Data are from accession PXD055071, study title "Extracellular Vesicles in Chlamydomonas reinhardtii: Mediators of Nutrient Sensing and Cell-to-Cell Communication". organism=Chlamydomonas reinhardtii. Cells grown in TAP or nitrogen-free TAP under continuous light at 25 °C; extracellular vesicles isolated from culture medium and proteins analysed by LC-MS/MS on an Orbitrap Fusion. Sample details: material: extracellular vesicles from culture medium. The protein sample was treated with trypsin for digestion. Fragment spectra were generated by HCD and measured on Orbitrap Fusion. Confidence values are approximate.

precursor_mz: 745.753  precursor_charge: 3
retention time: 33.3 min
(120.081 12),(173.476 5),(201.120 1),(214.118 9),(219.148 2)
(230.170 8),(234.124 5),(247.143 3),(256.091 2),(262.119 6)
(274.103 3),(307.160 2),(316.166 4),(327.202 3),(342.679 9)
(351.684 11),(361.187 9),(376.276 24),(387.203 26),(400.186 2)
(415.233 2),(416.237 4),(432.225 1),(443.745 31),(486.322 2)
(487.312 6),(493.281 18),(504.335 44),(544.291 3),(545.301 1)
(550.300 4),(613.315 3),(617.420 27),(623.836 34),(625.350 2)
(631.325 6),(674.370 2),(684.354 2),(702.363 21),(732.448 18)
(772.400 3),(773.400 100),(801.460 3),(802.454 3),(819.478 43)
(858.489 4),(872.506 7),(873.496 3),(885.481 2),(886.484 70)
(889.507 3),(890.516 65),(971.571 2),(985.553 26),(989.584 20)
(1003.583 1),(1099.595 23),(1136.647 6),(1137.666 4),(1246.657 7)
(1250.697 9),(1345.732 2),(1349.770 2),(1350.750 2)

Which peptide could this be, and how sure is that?
- (tmt)-ADQSAAIVNFVASDIQK(tmt) [confident, 99%]

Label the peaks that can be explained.
773.400: b6
886.484: b7
890.516: y6
504.335: y2
819.478: y5
617.420: y3
985.553: b8
376.276: y1
1099.595: b9
702.363: b5
989.584: y7
732.448: y4
120.081: imm F
361.187: internal VNF
214.118: internal VN
1250.697: y9
230.170: intact tag
1246.657: b10
872.506: y6-H2O
487.312: y2-NH3
1136.647: y8
262.119: internal NF
631.325: b4
234.124: internal NF-CO
858.489: a7
416.237: b2
873.496: y6-NH3
327.202: internal IVN
544.291: b3
274.103: internal ASD
802.454: y5-NH3
247.143: internal FV
613.315: b4-H2O
971.571: y7-H2O
486.322: y2-H2O
219.148: internal FV-CO
684.354: b5-H2O
1345.732: b11
674.370: a5
1349.770: y10
256.091: internal ASD-H2O
432.225: internal NFVA